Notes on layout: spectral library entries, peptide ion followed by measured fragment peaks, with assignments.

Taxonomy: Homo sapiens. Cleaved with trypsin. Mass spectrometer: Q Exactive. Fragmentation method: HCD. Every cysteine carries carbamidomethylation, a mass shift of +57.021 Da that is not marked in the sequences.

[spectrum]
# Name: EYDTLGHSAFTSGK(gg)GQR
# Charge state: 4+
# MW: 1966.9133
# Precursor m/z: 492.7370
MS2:
847.440 = 8 y7
829.379 = 4
746.392 = 21 y6
689.368 = 3
682.318 = 5
673.840 = 3 y12++
664.308 = 4
659.360 = 22 y5
636.317 = 3 y11-H2O++
616.813 = 3
602.339 = 11 y4
583.266 = 3
521.266 = 4
500.228 = 3
496.251 = 3
473.168 = 6
430.552 = 6 y11+++
411.544 = 5
390.130 = 7 b3-H2O
387.200 = 4 SGK(gg) internal
373.700 = 7 y6++
360.200 = 54 y3
345.189 = 6
335.148 = 4
330.182 = 7 y5++
316.679 = 7
308.173 = 3 LGH internal
303.177 = 6 y2
301.673 = 12 y4++
293.161 = 4 y4-NH3++
288.204 = 5
284.161 = 3
282.120 = 5 GHS internal
275.103 = 22 b2-H2O
273.162 = 13
265.119 = 18 a2
264.110 = 4 GHS-H2O internal
247.108 = 100
246.182 = 5
225.098 = 5 HS internal
218.944 = 4
217.082 = 13 DT internal
215.140 = 3 TL internal
202.087 = 9
199.072 = 5 DT-H2O internal
195.088 = 16 GH internal
189.087 = 15 TS internal
187.145 = 15 TL-CO internal
187.108 = 4
178.061 = 4
175.119 = 18 y1
171.077 = 8 TS-H2O internal
167.093 = 6 GH-CO internal
153.066 = 7
147.113 = 4
144.066 = 6
141.103 = 8
136.076 = 64 immonium Y
129.103 = 12
120.081 = 36 immonium F
115.051 = 8
110.072 = 22 immonium H
107.050 = 5
102.056 = 5 a1
Match confidence: near certain

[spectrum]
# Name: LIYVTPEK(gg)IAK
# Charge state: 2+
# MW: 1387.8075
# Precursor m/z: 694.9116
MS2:
1162.650 = 7 y9
999.587 = 4 y8
957.506 = 2
900.518 = 12 y7
856.493 = 2
799.470 = 18 y6
677.371 = 21
676.387 = 5
660.342 = 3
653.364 = 3 PEK(gg)IA internal
582.327 = 5 PEK(gg)I internal
581.314 = 4
580.313 = 3
573.375 = 2 y4
564.286 = 7
563.286 = 2
520.287 = 4
492.292 = 3
491.290 = 2 y8-H2O++
469.242 = 3 PEK(gg) internal
450.761 = 3 y7++
417.245 = 4
407.202 = 4
406.199 = 2
401.223 = 23
400.218 = 16
390.239 = 13 b3
382.210 = 3
364.186 = 4 YVT internal
345.218 = 3
304.162 = 6
302.397 = 2
288.204 = 2
287.136 = 21
277.155 = 39
269.125 = 11
263.140 = 11
249.160 = 16
243.134 = 16
235.145 = 17
227.176 = 18 b2
226.119 = 4
217.466 = 7
215.139 = 5
201.124 = 5 y2-NH3
199.181 = 29 a2
187.145 = 2
176.116 = 3
175.119 = 100
173.604 = 4
173.594 = 8
158.093 = 9
157.109 = 3
147.113 = 4 y1
136.076 = 27 immonium Y
133.061 = 4
130.087 = 3 y1-NH3
129.103 = 7 y1-H2O
120.081 = 8
116.071 = 5
115.087 = 3
112.088 = 6
110.072 = 6
102.056 = 2 immonium E
Match confidence: near certain

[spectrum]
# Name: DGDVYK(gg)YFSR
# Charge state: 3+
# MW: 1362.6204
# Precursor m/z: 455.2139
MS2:
814.422 = 9 y5
714.473 = 27
713.469 = 6
601.388 = 24
600.386 = 12
572.285 = 70 y4
568.325 = 9
519.797 = 19
519.296 = 11
489.251 = 7 y6++
488.257 = 9
487.253 = 9
432.269 = 30
409.220 = 50 y3
406.209 = 7
387.153 = 7 b4
379.204 = 12
359.156 = 8 a4
341.146 = 8
310.702 = 9
308.172 = 11
302.402 = 7
288.083 = 46 b3
283.144 = 7
280.178 = 17
271.141 = 11
262.152 = 32 y2
245.125 = 8 y2-NH3
244.130 = 7
239.089 = 76
227.176 = 9
226.119 = 7
223.108 = 9
201.124 = 9
200.140 = 20
199.181 = 28
198.088 = 7
195.088 = 7
187.145 = 13
187.108 = 13
185.165 = 7
183.113 = 7
175.119 = 48 y1
173.129 = 18
173.056 = 21 b2
169.134 = 11
167.093 = 61
158.093 = 11 y1-NH3
157.134 = 10
150.067 = 11
147.113 = 20
145.061 = 15 a2
141.103 = 24
136.076 = 100 immonium Y
132.103 = 7
130.087 = 19
129.103 = 38
127.051 = 7
126.056 = 8
122.072 = 9
120.081 = 48 immonium F
115.051 = 11
110.072 = 47
102.056 = 7
Match confidence: near certain